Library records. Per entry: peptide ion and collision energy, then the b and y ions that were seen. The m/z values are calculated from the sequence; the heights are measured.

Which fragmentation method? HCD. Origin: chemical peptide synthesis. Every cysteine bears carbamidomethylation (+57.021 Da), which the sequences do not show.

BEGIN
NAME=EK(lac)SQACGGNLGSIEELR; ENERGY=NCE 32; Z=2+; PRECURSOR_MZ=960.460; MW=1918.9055
idx	Peak m/z	Relative	annotation
1	175.119	585	y1
2	288.203	601	y2
3	330.166	624	b2
4	417.246	660	y3
5	544.291	37	y10++
6	546.288	528	y4
7	616.294	176	b5
8	659.372	243	y5
9	687.820	12	b13++
10	746.404	293	y6
11	803.426	999	y7
12	816.862	4	b15++
13	916.510	404	y8
14	1030.553	264	y9
15	1087.574	245	y10
16	1144.596	944	y11
17	1174.516	45	b11
18	1304.626	4	y12
END

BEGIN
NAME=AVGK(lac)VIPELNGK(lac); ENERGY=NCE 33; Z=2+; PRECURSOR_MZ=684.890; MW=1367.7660
idx	Peak m/z	Relative	annotation
1	171.113	138	b2
2	228.134	29	b3
3	365.193	10	y6++
4	428.250	175	b4
5	527.319	69	b5
6	632.325	37	y5
7	640.403	15	b6
8	729.378	999	y6
9	842.462	393	y7
10	941.530	286	y8
11	1141.646	19	y9
12	1198.668	99	y10
END

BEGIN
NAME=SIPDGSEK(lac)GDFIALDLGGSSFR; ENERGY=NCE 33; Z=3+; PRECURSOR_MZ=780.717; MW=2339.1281
idx	Peak m/z	Relative	annotation
1	175.119	199	y1
2	201.123	286	b2
3	298.176	30	b3
4	322.187	93	y2
5	409.219	108	y3
6	413.203	24	b4
7	470.225	33	b5
8	496.251	47	y4
9	553.273	281	y5
10	610.294	999	y6
11	686.299	95	b7
12	723.378	592	y7
13	809.386	152	b15++
14	838.405	543	y8
15	886.415	40	b8
16	951.489	261	y9
17	1022.527	331	y10
18	1058.464	82	b10
19	1135.611	40	y11
20	1205.532	164	b11
21	1318.616	43	b12
22	1389.653	30	b13
END

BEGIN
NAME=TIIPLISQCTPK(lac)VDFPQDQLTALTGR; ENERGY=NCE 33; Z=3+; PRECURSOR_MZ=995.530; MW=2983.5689
idx	Peak m/z	Relative	annotation
1	175.119	188	y1
2	215.139	417	b2
3	232.140	123	y2
4	328.223	113	b3
5	333.188	246	y3
6	425.276	82	b4
7	446.272	124	y4
8	517.309	114	y5
9	538.360	92	b5
10	600.323	341	y11++
11	618.357	318	y6
12	651.444	62	b6
13	673.857	74	y12++
14	731.441	163	y7
15	859.500	220	y8
16	929.489	65	y16++
17	974.527	234	y9
18	1102.585	182	y10
19	1184.117	35	b20++
20	1199.638	999	y11
21	1346.706	231	y12
22	1461.733	301	y13
23	1560.802	80	y14
24	1857.970	63	y16
END

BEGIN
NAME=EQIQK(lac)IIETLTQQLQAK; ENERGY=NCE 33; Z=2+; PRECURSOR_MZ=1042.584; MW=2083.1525
idx	Peak m/z	Relative	annotation
1	147.113	170	y1
2	218.150	229	y2
3	258.108	957	b2
4	346.208	237	y3
5	371.193	262	b3
6	459.293	343	y4
7	499.251	169	b4
8	587.351	314	y5
9	685.382	114	b11++
10	699.367	403	b5
11	715.410	198	y6
12	812.451	194	b6
13	816.457	493	y7
14	929.541	267	y8
15	1030.589	513	y9
16	1159.632	826	y10
17	1272.716	999	y11
18	1385.800	715	y12
19	1585.916	261	y13
END

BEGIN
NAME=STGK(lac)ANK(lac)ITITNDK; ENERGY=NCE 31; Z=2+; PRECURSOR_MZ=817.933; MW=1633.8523
idx	Peak m/z	Relative	annotation
1	147.113	133	y1
2	189.087	224	b2
3	262.140	218	y2
4	376.183	312	y3
5	416.214	12	b7++
6	446.225	230	b4
7	477.230	999	y4
8	502.785	4	y8++
9	517.262	126	b5
10	523.280	9	b9++
11	559.806	12	y9++
12	590.314	312	y5
13	595.325	9	y10++
14	630.346	8	b11++
15	631.305	52	b6
16	687.367	5	b12++
17	691.362	792	y6
18	695.383	63	y11++
19	723.894	21	y12++
20	804.446	478	y7
21	831.421	125	b7
22	944.505	33	b8
23	1004.562	171	y8
24	1045.552	12	b9
25	1118.605	426	y9
26	1158.636	11	b10
27	1189.642	577	y10
28	1389.758	24	y11
29	1446.780	45	y12
END

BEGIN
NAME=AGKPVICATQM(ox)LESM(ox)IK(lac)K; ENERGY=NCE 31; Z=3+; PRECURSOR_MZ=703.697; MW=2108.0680
idx	Peak m/z	Relative	annotation
1	129.066	127	b2
2	147.113	892	y1
3	257.161	263	b3
4	347.229	579	y2
5	347.694	15	y5++
6	354.214	110	b4
7	453.282	225	b5
8	460.313	200	y3
9	468.757	70	y7++
10	542.275	69	y8++
11	566.366	596	b6
12	607.348	138	y4
13	643.833	18	b12++
14	656.828	28	y10++
15	692.347	58	y11++
16	694.380	999	y5
17	823.423	793	y6
18	881.930	18	b16++
19	936.507	448	y7
20	1019.523	16	y17++
21	1026.540	7	b10
22	1083.542	349	y8
23	1211.601	11	y9
24	1383.686	10	y11
END

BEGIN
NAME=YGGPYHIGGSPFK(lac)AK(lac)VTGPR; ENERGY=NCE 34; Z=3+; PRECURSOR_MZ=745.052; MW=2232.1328
idx	Peak m/z	Relative	annotation
1	175.119	86	y1
2	221.092	20	b2
3	272.172	20	y2
4	329.193	68	y3
5	365.216	10	y6++
6	430.241	126	y4
7	500.793	15	y8++
8	529.309	999	y5
9	622.854	28	y10++
10	675.289	54	b6
11	729.425	180	y6
12	788.373	55	b7
13	800.462	356	y7
14	845.394	20	b8
15	902.416	23	b9
16	989.448	89	b10
17	1000.579	140	y8
18	1147.647	39	y9
19	1233.569	65	b12
20	1244.700	15	y10
21	1433.685	22	b13
22	1445.775	11	y13
23	1504.722	26	b14
END

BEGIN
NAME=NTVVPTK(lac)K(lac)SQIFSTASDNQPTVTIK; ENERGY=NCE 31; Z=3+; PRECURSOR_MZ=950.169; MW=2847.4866
idx	Peak m/z	Relative	annotation
1	147.113	682	y1
2	216.098	207	b2
3	260.197	200	y2
4	315.166	180	b3
5	361.245	505	y3
6	460.313	62	y4
7	508.275	323	y9++
8	511.287	56	b5
9	550.303	500	b9++
10	551.791	18	y10++
11	658.413	626	y6
12	681.349	401	y13++
13	744.409	108	b12++
14	812.451	34	b7
15	900.515	146	y8
16	918.971	14	y17++
17	1015.542	296	y9
18	1099.599	85	b9
19	1102.574	999	y10
20	1173.611	279	y11
21	1218.137	71	y21++
22	1244.632	56	b22++
23	1274.659	94	y12
24	1361.691	241	y13
25	1487.810	147	b12
26	1621.843	23	y15
27	1675.890	56	b14
END

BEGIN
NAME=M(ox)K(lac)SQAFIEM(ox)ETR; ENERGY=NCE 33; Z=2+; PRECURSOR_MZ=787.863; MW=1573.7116
idx	Peak m/z	Relative	annotation
1	175.119	220	y1
2	276.167	319	y2
3	348.159	999	b2
4	405.209	96	y3
5	435.191	318	b3
6	552.245	264	y4
7	563.249	119	b4
8	634.286	99	b5
9	681.287	435	y5
10	794.371	419	y6
11	941.440	655	y7
12	1012.477	516	y8
13	1140.535	436	y9
14	1227.567	982	y10
15	1427.683	52	y11
END

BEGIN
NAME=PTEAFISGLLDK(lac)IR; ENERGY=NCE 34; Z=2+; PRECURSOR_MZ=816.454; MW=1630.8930
idx	Peak m/z	Relative	annotation
1	175.119	184	y1
2	199.108	174	b2
3	288.203	33	y2
4	328.150	257	b3
5	399.187	392	b4
6	488.319	230	y3
7	546.256	188	b5
8	603.346	58	y4
9	659.340	30	b6
10	716.430	88	y5
11	803.393	17	b8
12	829.514	77	y6
13	886.536	358	y7
14	973.568	999	y8
15	1086.652	587	y9
16	1233.720	440	y10
17	1304.757	250	y11
18	1433.800	200	y12
19	1534.848	103	y13
END